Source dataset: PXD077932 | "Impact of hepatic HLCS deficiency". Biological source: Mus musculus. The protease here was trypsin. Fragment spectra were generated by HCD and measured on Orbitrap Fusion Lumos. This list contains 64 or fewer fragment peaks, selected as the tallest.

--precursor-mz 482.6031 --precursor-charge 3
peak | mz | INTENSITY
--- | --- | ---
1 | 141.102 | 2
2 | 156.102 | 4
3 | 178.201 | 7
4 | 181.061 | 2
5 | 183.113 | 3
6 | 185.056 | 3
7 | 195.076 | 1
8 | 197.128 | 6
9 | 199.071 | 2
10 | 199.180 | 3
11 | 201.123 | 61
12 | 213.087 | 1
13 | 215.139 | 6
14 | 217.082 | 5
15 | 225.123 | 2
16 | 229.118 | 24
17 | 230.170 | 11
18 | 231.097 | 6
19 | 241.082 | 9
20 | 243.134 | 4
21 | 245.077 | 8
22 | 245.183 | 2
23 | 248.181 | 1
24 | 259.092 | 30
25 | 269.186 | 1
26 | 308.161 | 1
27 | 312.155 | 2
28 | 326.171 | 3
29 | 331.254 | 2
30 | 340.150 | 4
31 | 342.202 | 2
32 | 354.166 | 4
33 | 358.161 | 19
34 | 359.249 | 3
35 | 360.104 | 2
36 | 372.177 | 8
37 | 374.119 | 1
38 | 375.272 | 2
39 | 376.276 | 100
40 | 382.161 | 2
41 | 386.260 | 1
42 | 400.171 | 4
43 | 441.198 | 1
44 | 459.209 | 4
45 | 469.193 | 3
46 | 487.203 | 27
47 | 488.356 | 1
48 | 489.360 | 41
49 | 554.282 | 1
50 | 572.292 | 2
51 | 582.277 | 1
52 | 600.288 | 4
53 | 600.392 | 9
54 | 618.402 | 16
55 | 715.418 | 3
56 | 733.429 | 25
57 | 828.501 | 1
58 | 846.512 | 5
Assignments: y1 +K(tmt) 376.276, y2 +L 489.360, y2^2+ 245.183, y3 +E 618.402, y4 +D 733.429, y5 +I 846.512, b2 +DI 229.118, b3 +E 358.161, b4 +E 487.203, b5 +I 600.288, y1-NH3 359.249, y3-H2O 600.392, y4-H2O 715.418, y5-H2O 828.501, b3-H2O 340.150, b4-H2O 469.193, b5-H2O 582.277, a2 201.123, a4 459.209, a5 572.292, int IE-CO 215.139, int DE-CO 217.082, int IE-H2O 225.123, int EE-CO 231.097, int EE-H2O 241.082, int IE 243.134, int DE 245.077, int EE 259.092, int IID 342.202, int IEE-H2O 354.166, int IEE 372.177, whole tag 230.170
Sequence: DIEEIIDELK(tmt) (0.99)
Formula: C61[13C]4H109N12[15N]O23
Precursor mass error: +0.8 ppm
Intensity explained: 89%
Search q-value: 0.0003
Organism: Mus musculus
Observed mass: 1444.787 Da